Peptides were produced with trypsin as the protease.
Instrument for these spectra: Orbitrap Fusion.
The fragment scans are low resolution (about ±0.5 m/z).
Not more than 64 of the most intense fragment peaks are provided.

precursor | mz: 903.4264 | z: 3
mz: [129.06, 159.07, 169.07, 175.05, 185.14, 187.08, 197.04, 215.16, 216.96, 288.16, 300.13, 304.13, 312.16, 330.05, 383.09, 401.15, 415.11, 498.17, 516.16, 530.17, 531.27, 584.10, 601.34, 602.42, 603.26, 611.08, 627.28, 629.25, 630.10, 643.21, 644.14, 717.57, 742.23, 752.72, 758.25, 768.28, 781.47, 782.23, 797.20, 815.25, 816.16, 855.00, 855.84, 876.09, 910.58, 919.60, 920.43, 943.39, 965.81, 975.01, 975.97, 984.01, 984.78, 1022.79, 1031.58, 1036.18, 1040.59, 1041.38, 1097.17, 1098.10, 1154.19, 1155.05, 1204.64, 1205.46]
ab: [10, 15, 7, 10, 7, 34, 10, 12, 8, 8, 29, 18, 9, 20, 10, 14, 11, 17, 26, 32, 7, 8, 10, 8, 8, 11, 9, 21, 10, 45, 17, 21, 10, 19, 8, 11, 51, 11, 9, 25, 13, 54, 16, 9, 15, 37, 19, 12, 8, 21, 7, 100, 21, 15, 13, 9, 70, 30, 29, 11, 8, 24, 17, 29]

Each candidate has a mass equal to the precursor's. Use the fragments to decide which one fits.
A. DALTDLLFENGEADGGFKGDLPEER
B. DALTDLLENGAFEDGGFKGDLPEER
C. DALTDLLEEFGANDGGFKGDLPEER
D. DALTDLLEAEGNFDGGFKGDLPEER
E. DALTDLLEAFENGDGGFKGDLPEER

Option C, DALTDLLEEFGANDGGFKGDLPEER. Match counts for b and y ions: 23 for A, 23 for B, 27 for C, 23 for D and 23 for E.

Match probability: 99%
What each peak is:
159.07: a2
169.07: b2-18
175.05: y1
187.08: b2
216.96: y3^2+
300.13: b3
304.13: y2
383.09: b4-18
401.15: b4
415.11: y3-18
498.17: b5-18
516.16: b5
530.17: y4
531.27: y4 isotope
629.25: b6
630.10: b6 isotope
643.21: y5
644.14: y5 isotope
717.57: y13^2+
742.23: b7
752.72: y14^2+ or b14^2+
758.25: y6
781.47: y15^2+ or b15^2+
815.25: y7
816.16: y7 isotope
855.00: y16^2+
919.60: y17^2+
943.39: y8
975.01: y18-18^2+
984.01: y18^2+
1031.58: y19-18^2+
1040.59: y19^2+
1097.17: y20^2+
1204.64: y11
1205.46: y22^2+